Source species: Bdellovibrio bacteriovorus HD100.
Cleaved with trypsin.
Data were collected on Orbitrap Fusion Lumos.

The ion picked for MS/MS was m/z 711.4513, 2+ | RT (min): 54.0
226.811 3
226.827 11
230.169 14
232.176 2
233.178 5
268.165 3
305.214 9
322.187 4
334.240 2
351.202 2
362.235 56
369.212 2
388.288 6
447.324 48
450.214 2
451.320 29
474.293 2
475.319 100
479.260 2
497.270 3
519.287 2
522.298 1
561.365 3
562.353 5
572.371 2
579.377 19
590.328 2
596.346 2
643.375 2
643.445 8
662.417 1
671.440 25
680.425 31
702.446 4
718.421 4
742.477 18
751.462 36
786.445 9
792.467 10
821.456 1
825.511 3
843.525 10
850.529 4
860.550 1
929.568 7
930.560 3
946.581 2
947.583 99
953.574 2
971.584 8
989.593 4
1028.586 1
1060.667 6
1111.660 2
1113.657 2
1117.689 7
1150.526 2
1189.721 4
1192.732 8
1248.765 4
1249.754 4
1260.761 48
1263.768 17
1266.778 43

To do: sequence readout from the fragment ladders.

The neutral mass calculated from the precursor m/z 711.4513 and charge 2+ is 1420.888 Da.

Reading from the C-terminal end, the y series starts at water plus a proton (19.018):
y1 451.320: +432.302 = K(+304.21)
y2 579.377: +128.057 = Q
y3 680.425: +101.048 = T
y4 751.462: +71.037 = A
y5 850.529: +99.067 = V
y6 947.583: +97.054 = P
y7 1060.667: +113.084 = L/I
Gap between the last y ion and the whole peptide (MH+): 361.23 = G with the terminal +304.21

With a proton (1.007) as the starting point, the b ladder from the N-terminus reads:
b1 362.235: +361.228 = G with the terminal +304.21
b2 475.319: +113.084 = L/I
b3 572.371: +97.052 = P
b4 671.440: +99.069 = V
b5 742.477: +71.037 = A
b6 843.525: +101.048 = T
b7 971.584: +128.059 = Q
Beyond the last b ion, up to the whole peptide (MH+, less water): 432.30 = K(+304.21)

With a calculated mass of 1420.890 Da, [TMTpro]-GIPVATQK[TMTpro] is the matched peptide. The mass differences alone cannot distinguish L from I.

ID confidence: 0.99
Assigned peaks: 268.165 -> int PVA, 305.214 -> tag ion, 334.240 -> a(1), 362.235 -> b(1), 369.212 -> int PVAT, 447.324 -> a(2), 451.320 -> y(1), 474.293 -> y(6)^2+, 475.319 -> b(2), 497.270 -> int PVATQ, 561.365 -> y(2)-18, 562.353 -> y(2)-17, 572.371 -> b(3), 579.377 -> y(2), 643.445 -> a(4), 662.417 -> y(3)-18, 671.440 -> b(4), 680.425 -> y(3), 702.446 -> parent-18^2+, 742.477 -> b(5), 751.462 -> y(4), 825.511 -> b(6)-18, 843.525 -> b(6), 850.529 -> y(5), 929.568 -> y(6)-18, 930.560 -> y(6)-17, 947.583 -> y(6), 953.574 -> b(7)-18, 971.584 -> b(7), 1060.667 -> y(7)